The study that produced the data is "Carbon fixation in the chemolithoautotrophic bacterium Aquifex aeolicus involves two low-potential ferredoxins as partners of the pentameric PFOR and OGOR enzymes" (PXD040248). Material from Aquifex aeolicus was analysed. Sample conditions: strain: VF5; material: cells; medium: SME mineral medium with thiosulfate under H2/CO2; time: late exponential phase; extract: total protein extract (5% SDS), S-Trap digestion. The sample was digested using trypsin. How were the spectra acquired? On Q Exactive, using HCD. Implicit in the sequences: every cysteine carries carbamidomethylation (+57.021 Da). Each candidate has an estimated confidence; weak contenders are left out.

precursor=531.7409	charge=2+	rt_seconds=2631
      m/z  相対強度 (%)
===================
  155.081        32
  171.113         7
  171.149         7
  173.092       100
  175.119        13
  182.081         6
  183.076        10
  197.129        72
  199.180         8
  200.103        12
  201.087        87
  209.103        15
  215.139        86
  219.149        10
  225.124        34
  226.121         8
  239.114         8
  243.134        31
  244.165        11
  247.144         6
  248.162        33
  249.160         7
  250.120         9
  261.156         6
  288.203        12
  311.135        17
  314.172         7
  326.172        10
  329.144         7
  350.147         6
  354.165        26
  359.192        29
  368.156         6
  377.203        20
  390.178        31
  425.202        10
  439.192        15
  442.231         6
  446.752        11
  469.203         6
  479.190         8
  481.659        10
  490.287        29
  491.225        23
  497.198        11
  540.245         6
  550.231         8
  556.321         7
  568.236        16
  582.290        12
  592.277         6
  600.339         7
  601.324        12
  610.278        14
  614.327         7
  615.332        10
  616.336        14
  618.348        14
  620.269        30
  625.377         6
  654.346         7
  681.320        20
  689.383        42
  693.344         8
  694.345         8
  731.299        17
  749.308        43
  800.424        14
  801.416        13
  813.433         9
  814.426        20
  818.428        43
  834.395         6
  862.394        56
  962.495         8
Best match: AELEETHAY
Estimated confidence: 0.99
Other candidates: none found
Molecular formula: C46H67N11O18
Mass error: +0.7 ppm
Intensity explained: 33%
Organism: Aquifex aeolicus
Cleavage: one end was not made by the enzyme
Order taken from the database: A1-E2, H7-A8
Annotation: a2 = 173.09 | y1 = 182.08 | b2-H2O = 183.08 | b2 = 201.09 | b3 = 314.17 | internal ETH-H2O = 350.15 | internal ETH = 368.16 | y3 = 390.18 | b4-H2O = 425.20 | internal ETHA = 439.19 | y4 = 491.23 | internal EETH = 497.20 | y5 = 620.27 | y6-H2O = 731.30 | y6 = 749.31 | y7 = 862.39